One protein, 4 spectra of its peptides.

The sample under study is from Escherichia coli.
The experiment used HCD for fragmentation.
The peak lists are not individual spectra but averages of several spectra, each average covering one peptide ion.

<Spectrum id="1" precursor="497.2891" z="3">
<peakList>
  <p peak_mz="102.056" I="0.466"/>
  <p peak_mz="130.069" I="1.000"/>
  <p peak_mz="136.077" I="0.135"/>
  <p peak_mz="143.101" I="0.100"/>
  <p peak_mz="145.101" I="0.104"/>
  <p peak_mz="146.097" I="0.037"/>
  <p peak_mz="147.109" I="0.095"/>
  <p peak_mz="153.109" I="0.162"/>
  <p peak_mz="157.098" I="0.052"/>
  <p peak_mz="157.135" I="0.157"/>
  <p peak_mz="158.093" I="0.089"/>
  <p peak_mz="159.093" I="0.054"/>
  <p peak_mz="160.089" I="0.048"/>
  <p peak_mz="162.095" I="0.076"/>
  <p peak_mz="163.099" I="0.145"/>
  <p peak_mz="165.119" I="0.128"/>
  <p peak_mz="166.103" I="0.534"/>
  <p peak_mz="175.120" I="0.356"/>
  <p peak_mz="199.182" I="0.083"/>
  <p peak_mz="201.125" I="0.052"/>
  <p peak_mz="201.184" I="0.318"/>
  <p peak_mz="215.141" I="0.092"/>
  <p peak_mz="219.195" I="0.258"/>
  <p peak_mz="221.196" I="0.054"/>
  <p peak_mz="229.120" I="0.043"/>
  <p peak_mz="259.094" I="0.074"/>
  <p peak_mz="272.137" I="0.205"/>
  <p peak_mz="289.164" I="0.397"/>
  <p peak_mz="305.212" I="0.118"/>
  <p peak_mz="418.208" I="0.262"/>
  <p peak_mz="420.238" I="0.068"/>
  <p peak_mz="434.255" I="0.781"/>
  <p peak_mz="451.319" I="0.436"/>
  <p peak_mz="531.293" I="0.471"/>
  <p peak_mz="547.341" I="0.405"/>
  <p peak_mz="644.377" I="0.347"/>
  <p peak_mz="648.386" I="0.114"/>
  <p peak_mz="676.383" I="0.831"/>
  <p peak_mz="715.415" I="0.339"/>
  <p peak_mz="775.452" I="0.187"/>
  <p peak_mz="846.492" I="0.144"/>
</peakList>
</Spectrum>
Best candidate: (itraq8)-ELEVALLENR - 99%
Marked peaks: y1+ +R at 175.120, y2+ +N at 289.164, y3+ +E at 418.208, y4+ +L at 531.293, y5+ +L at 644.377, y6+ +A at 715.415, b1+ +(itraq8)-E at 434.255, b2+ +L at 547.341, b3+ +E at 676.383, b4+ +V at 775.452, b5+ +A at 846.492, y1-NH3+ at 158.093, y2-NH3+ at 272.137, a3+ at 648.386, int. EV-CO at 201.125, int. EV at 229.120, imm(E) at 102.056, whole tag at 305.212

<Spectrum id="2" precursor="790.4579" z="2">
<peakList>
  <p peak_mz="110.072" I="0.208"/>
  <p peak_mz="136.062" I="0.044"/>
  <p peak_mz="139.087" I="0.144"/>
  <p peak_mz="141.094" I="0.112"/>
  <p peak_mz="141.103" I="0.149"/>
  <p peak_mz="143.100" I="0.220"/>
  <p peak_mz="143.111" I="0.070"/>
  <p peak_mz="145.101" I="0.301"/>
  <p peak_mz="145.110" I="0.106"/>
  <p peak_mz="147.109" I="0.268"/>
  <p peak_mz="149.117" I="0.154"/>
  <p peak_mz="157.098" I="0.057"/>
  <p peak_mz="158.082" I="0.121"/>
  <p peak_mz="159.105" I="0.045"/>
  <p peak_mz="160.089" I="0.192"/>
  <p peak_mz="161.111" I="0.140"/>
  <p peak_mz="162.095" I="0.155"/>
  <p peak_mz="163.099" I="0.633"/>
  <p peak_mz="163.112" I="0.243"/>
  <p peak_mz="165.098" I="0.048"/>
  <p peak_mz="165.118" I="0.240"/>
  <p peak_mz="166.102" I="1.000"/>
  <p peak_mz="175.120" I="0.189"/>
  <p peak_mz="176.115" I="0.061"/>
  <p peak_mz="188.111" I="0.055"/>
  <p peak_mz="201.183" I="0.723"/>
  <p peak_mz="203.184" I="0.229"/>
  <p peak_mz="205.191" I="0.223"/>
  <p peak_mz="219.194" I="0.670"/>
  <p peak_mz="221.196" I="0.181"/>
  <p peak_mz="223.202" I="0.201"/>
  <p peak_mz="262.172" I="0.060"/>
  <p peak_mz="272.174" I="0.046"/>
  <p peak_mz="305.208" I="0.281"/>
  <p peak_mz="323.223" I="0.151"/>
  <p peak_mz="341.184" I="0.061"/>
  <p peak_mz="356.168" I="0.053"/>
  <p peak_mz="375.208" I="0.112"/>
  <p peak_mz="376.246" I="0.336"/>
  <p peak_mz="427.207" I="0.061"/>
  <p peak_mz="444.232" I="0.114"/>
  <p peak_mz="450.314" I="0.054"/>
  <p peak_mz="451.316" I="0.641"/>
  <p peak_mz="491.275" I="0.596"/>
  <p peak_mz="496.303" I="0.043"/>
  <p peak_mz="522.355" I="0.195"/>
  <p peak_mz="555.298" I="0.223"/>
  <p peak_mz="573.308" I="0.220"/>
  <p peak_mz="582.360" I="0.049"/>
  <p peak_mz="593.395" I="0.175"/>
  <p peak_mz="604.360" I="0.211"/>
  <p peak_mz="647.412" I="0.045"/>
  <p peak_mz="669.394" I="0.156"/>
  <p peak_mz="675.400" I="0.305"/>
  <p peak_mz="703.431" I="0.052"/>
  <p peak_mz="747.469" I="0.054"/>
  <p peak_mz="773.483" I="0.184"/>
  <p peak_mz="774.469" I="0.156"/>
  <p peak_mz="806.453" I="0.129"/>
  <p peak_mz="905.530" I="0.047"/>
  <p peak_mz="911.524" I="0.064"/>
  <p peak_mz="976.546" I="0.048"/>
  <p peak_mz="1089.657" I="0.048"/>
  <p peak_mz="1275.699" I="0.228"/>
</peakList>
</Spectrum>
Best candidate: (itraq8)-ADIAVHSMK(itraq8) - 99%
Marked peaks: y1+ +K(itraq8) at 451.316, y2+ +M at 582.360, y3+ +S at 669.394, y4+ +H at 806.453, y5+ +V at 905.530, y6+ +A at 976.546, y7+ +I at 1089.657, b1+ +(itraq8)-A at 376.246, b2+ +D at 491.275, b3+ +I at 604.360, b4+ +A at 675.400, b5+ +V at 774.469, b6+ +H at 911.524, a4+ at 647.412, imm(H) at 110.072, whole tag at 305.208

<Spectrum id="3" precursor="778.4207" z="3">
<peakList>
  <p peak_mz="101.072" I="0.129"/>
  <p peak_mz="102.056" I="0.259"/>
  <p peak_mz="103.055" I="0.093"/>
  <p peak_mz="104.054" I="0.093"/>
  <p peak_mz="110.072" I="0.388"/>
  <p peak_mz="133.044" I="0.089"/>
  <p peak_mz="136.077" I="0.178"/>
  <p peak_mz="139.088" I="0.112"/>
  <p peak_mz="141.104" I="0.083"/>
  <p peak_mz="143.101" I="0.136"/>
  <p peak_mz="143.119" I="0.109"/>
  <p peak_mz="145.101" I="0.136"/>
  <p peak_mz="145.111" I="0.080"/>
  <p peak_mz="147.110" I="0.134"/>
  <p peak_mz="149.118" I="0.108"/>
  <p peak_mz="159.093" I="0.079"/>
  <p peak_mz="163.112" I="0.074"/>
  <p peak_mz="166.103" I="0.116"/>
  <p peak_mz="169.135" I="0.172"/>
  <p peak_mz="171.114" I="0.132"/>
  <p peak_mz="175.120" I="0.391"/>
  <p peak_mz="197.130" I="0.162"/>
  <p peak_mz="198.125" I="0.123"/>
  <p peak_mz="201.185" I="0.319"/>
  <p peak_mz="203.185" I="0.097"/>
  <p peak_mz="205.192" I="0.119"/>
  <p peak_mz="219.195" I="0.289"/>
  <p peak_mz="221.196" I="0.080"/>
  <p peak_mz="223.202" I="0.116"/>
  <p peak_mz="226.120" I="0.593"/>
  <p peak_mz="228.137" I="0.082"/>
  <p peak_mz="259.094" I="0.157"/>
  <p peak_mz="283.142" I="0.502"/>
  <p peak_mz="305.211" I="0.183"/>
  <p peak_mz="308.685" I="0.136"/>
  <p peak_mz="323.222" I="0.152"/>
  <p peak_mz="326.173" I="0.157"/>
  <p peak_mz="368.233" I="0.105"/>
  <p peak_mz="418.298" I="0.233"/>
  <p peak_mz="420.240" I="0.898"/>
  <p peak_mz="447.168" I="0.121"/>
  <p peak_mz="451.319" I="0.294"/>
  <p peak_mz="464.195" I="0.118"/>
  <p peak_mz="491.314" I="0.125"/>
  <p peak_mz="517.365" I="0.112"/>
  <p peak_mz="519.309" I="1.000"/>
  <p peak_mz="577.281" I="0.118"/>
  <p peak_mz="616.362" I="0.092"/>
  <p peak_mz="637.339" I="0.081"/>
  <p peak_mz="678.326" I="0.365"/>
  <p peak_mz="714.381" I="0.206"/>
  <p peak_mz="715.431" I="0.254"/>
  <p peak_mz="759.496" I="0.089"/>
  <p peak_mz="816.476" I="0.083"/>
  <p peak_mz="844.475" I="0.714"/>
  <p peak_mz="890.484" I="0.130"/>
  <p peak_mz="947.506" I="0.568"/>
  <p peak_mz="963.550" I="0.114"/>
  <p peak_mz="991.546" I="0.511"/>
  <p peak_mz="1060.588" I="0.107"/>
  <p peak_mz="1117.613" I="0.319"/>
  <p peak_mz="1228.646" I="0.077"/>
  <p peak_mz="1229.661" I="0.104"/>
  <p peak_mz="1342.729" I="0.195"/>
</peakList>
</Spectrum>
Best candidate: (itraq8)-DVPVEFPQGLGLVTIC(cam)ER - 99%
Marked peaks: y1+ +R at 175.120, y3+ +C(cam)E at 464.195, y4+ +I at 577.281, y5+ +T at 678.326, y7+ +LV at 890.484, y8+ +G at 947.506, y9+ +L at 1060.588, y10+ +G at 1117.613, y12+ +PQ at 1342.729, b1+ +(itraq8)-D at 420.240, b2+ +V at 519.309, b3+ +P at 616.362, b4+ +V at 715.431, b5+ +E at 844.475, b6+ +F at 991.546, y3-NH3+ at 447.168, y11-NH3+ at 1228.646, a2+ at 491.314, a5+ at 816.476, a6+ at 963.550, int. GL-CO at 143.119, int. VP-CO at 169.135, int. GL at 171.114, int. VP at 197.130, int. PQ-CO at 198.125, int. PQ at 226.120, int. GLG at 228.137, int. PQG at 283.142, int. PVE at 326.173, imm(Q) at 101.072, imm(E) at 102.056, imm(C(cam)) at 133.044, whole tag at 305.211, y11-NH3+ isotope at 1229.661

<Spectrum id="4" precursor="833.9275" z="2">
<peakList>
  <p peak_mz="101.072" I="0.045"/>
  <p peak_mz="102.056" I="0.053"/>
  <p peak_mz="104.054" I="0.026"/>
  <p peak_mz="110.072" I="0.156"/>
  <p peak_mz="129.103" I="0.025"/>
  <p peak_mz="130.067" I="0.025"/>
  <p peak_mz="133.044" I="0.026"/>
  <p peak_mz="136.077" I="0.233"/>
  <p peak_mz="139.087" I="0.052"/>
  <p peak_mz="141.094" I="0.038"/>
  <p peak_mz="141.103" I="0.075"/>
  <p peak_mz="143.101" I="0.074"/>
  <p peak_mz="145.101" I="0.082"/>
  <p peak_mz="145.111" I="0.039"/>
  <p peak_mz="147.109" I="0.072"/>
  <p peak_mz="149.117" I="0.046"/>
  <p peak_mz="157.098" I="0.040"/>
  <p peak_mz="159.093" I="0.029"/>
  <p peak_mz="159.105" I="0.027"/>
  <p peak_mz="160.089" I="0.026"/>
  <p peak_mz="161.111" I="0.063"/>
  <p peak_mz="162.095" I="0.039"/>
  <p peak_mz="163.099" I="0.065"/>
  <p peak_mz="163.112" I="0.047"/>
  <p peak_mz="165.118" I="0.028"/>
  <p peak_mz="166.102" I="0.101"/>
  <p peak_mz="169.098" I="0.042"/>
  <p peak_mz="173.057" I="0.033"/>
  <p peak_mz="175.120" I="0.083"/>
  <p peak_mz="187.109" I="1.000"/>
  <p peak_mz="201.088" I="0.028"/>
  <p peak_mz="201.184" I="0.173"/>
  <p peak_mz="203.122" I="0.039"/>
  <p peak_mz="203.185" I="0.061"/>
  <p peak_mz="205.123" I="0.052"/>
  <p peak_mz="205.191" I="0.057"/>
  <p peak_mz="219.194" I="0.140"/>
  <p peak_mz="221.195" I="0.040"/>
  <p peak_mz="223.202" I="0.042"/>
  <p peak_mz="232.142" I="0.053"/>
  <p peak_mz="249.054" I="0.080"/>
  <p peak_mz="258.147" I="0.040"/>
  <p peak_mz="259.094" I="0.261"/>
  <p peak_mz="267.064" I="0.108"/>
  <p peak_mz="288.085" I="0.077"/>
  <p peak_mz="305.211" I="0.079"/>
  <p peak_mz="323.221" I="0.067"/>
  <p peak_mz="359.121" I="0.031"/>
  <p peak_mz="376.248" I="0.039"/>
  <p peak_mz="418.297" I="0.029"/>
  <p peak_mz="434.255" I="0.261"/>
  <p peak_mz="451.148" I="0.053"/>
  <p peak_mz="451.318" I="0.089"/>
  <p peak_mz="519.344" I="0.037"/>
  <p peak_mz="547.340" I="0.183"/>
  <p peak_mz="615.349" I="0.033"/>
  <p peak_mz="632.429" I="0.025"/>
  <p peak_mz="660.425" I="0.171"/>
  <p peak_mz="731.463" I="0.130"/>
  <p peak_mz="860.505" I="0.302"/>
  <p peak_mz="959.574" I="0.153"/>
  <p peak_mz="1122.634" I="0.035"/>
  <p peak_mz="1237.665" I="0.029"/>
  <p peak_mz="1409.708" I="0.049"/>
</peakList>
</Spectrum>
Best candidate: (itraq8)-EILAEVYN(deam)GDAPA - 99%
Marked peaks: y2+ +PA at 187.109, y3+ +A at 258.147, b1+ +(itraq8)-E at 434.255, b2+ +I at 547.340, b3+ +L at 660.425, b4+ +A at 731.463, b5+ +E at 860.505, b6+ +V at 959.574, b7+ +Y at 1122.634, b8+ +N(deam) at 1237.665, b10+ +GD at 1409.708, y2-H2O+ at 169.098, a2+ at 519.344, a3+ at 632.429, int. N(deam)G at 173.057, int. AE at 201.088, int. N(deam)GD at 288.085, int. N(deam)GDA at 359.121, int. YN(deam)GD at 451.148, imm(E) at 102.056, imm(Y) at 136.077, whole tag at 305.211

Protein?
Porphobilinogen deaminase (hemC, P06983).

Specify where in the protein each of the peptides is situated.
ELEVALLENR (65-74), ADIAVHSMK (75-83), DVPVEFPQGLGLVTICER (84-101), EILAEVYNGDAPA (301-313).

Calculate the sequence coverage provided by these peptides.
Covered: 50 of 313 residues = 16%.